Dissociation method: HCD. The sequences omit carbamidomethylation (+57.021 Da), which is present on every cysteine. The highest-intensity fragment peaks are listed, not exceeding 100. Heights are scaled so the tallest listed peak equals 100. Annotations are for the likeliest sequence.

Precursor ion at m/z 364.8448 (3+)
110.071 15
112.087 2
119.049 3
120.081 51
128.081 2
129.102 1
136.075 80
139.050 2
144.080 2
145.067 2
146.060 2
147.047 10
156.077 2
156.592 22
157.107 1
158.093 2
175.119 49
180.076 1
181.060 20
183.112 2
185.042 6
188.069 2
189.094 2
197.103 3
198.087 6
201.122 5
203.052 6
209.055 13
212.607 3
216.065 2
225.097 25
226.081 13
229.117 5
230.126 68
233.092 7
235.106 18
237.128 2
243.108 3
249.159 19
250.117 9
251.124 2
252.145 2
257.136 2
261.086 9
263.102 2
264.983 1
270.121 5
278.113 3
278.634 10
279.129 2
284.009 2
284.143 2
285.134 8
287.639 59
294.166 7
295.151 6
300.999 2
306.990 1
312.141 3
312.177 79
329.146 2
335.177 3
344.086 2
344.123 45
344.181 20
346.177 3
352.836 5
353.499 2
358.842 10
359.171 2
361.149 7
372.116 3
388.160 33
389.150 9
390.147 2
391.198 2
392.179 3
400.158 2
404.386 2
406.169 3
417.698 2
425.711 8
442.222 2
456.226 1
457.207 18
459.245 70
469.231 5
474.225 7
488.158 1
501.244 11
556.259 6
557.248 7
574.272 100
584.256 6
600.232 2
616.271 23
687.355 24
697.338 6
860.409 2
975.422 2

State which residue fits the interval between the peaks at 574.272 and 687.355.
A residue mass of 113.084, that of leucine or isoleucine (L/I), matches the observed gap of 113.083.

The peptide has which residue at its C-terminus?
Residue: arginine (R).

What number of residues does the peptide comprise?
The peptide has 8 residues.

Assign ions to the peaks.
175.119 -> y1 | 312.177 -> y2 | 156.592 -> y2++ | 459.245 -> y3 | 230.126 -> y3++ | 574.272 -> y4 | 287.639 -> y4++ | 687.355 -> y5 | 344.181 -> y5++ | 425.711 -> y6++ | 284.143 -> y6+++ | 243.108 -> b2 | 406.169 -> b3 | 157.107 -> y1-H2O | 158.093 -> y1-NH3 | 294.166 -> y2-H2O | 295.151 -> y2-NH3 | 442.222 -> y3-NH3 | 556.259 -> y4-H2O | 557.248 -> y4-NH3 | 278.634 -> y4-H2O++ | 279.129 -> y4-NH3++ | 335.177 -> y5-H2O++ | 474.225 -> y7-NH3++ | 225.097 -> b2-H2O | 226.081 -> b2-NH3 | 388.160 -> b3-H2O | 501.244 -> b4-H2O | 616.271 -> b5-H2O | 358.842 -> parent-H2O+++ | 359.171 -> parent-NH3+++ | 201.122 -> internal LD-CO | 229.117 -> internal LD | 235.106 -> internal DF-CO | 250.117 -> internal NY-CO | 263.102 -> internal DF | 278.113 -> internal NY | 285.134 -> internal FH | 391.198 -> internal NYL | 392.179 -> internal YLD | 400.158 -> internal DFH | 110.071 -> imm(H) | 112.087 -> imm(R-NH3) | 120.081 -> imm(F) | 136.075 -> imm(Y)

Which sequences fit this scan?
QNYLDFHR
Est. probability: 0.99